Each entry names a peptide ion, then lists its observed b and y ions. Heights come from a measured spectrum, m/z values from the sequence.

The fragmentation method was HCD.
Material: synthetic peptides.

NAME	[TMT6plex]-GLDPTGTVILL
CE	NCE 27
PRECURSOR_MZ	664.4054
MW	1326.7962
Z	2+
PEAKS
132.102 = 5 y1
245.186 = 66 y2
358.270 = 11 y3
515.303 = 18 b3
713.403 = 11 b5
770.425 = 11 b6
871.472 = 42 b7
970.541 = 100 b8
1083.625 = 63 b9

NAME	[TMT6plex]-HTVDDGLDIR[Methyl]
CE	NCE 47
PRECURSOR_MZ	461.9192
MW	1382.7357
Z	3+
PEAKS
184.118 = 32 b1^2
189.135 = 52 y1
234.642 = 10 b2^2
302.219 = 100 y2
341.690 = 2 b4^2
367.229 = 81 b1
417.246 = 10 y3
468.277 = 19 b2
587.351 = 6 y5
682.372 = 1 b4
702.378 = 2 y6
797.399 = 1 b5
817.405 = 2 y7

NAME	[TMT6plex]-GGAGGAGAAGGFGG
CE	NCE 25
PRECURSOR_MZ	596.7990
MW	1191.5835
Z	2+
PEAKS
133.061 = 4 y2
280.129 = 25 y3
337.151 = 7 y4
394.172 = 15 y5
415.250 = 3 b3
465.209 = 14 y6
472.272 = 2 b4
529.293 = 3 b5
593.268 = 4 y8
600.330 = 15 b6
657.352 = 21 b7
728.389 = 52 b8
799.426 = 56 b9
856.447 = 25 b10
913.469 = 100 b11

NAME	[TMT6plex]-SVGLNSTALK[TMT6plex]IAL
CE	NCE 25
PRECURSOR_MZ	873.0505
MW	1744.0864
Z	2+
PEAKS
317.202 = 12 b1
416.271 = 18 b2
473.292 = 5 b3
586.376 = 11 b4
673.481 = 8 y4
700.419 = 8 b5
714.953 = 6 y12^2
715.443 = 53 b10^2
771.985 = 100 b11^2
786.565 = 4 y5
787.451 = 4 b6
807.503 = 83 b12^2
857.602 = 5 y6
888.499 = 4 b7
958.650 = 5 y7
959.536 = 4 b8
1045.682 = 6 y8
1072.620 = 6 b9
1159.725 = 8 y9
1272.809 = 2 y10
1329.830 = 9 y11
1428.899 = 5 y12
1429.878 = 1 b10

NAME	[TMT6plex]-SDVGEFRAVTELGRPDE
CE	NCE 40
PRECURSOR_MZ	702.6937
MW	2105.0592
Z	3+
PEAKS
148.060 = 6 y1
263.087 = 20 y2
317.202 = 15 b1
360.140 = 68 y3
432.229 = 100 b2
510.769 = 30 b7^2
531.298 = 27 b3
546.288 = 8 b8^2
573.263 = 14 y5
588.319 = 41 b4
595.822 = 7 b9^2
621.826 = 21 y11^2
646.346 = 11 b10^2
686.347 = 37 y6
695.360 = 61 y12^2
710.867 = 49 b11^2
717.362 = 97 b5
767.409 = 11 b12^2
788.392 = 7 y14^2
795.920 = 17 b13^2
815.389 = 12 y7
837.926 = 31 y15^2
864.430 = 9 b6
895.439 = 3 y16^2
916.437 = 28 y8
1015.505 = 13 y9
1086.543 = 19 y10

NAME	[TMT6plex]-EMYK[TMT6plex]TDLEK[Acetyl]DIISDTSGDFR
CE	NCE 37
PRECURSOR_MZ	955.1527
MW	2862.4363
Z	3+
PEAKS
175.119 = 14 y1
322.187 = 100 y2
359.213 = 14 b1
490.253 = 7 b2
494.236 = 2 y4
505.791 = 5 b4^2
556.315 = 3 b5^2
581.268 = 3 y5
613.828 = 59 b6^2
653.317 = 5 b3
670.370 = 9 b7^2
682.315 = 29 y6
734.892 = 14 b8^2
797.342 = 4 y7
819.944 = 8 b9^2
877.458 = 53 b10^2
884.374 = 13 y8
934.000 = 9 b11^2
990.542 = 2 b12^2
997.458 = 9 y9
1010.575 = 2 b4
1091.571 = 2 b14^2
1110.543 = 10 y10
1225.570 = 4 y11
1345.170 = 1 b19^2
1395.675 = 3 y12
1637.802 = 3 y14
1753.908 = 1 b10

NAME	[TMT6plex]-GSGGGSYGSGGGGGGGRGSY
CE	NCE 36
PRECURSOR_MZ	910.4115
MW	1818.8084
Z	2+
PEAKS
182.081 = 22 y1
269.113 = 13 y2
287.192 = 66 b1
326.135 = 7 y3
374.224 = 63 b2
431.245 = 36 b3
488.267 = 40 b4
545.288 = 49 b5
596.279 = 15 y6
632.320 = 89 b6
653.300 = 16 y7
710.322 = 18 y8
747.848 = 100 b17^2
776.359 = 22 b18^2
795.383 = 79 b7
819.875 = 61 b19^2
824.365 = 25 y10
852.405 = 60 b8
881.386 = 45 y11
939.437 = 57 b9
968.418 = 22 y12
996.458 = 36 b10
1025.439 = 70 y13
1053.480 = 39 b11
1110.501 = 29 b12
1167.523 = 27 b13
1188.503 = 24 y14
1224.544 = 18 b14
1275.535 = 12 y15
1281.566 = 13 b15
1332.556 = 11 y16
1338.587 = 10 b16
1389.578 = 13 y17
1446.599 = 17 y18
1533.631 = 14 y19